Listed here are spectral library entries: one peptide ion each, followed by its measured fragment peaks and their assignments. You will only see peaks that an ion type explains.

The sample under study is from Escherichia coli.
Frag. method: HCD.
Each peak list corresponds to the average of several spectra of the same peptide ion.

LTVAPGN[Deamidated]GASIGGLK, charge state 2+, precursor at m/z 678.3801
129.102	34	y1-H2O
130.086	16	y1-NH3
147.113	25	y1
155.081	14	int. PG
187.144	30	a2
197.128	71	b2-H2O
215.139	47	b2
270.108	17	int. PGN[Deamidated]
296.196	100	b3-H2O
314.207	11	b3
317.218	8	y3
327.130	9	int. PGN[Deamidated]G
374.239	32	y4
486.261	50	y11²⁺
487.323	13	y5
574.356	16	y6
702.415	30	y8
817.441	21	y9
874.462	32	y10
971.515	81	y11
1042.553	13	y12
Probability: 99%

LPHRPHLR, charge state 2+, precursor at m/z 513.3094
110.072	72	imm H
112.087	14	imm R-NH3
157.108	9	y1-H2O
158.092	10	y1-NH3
175.119	100	y1
183.149	14	a2
211.144	8	b2
235.119	30	int. PH
251.150	8	int. HL
330.192	13	b3-H2O
348.203	9	b3
369.712	8	b6²⁺
399.728	43	y6-NH3²⁺
408.240	18	y6²⁺
448.254	55	y7-NH3²⁺
456.767	38	y7²⁺
504.304	26	b4
504.798	23	parent-NH3²⁺
522.315	72	y4
661.389	23	y5-NH3
738.415	11	b6
798.448	29	y6-NH3
823.504	21	a7
851.500	10	b7
895.501	10	y7-NH3
Probability: 99%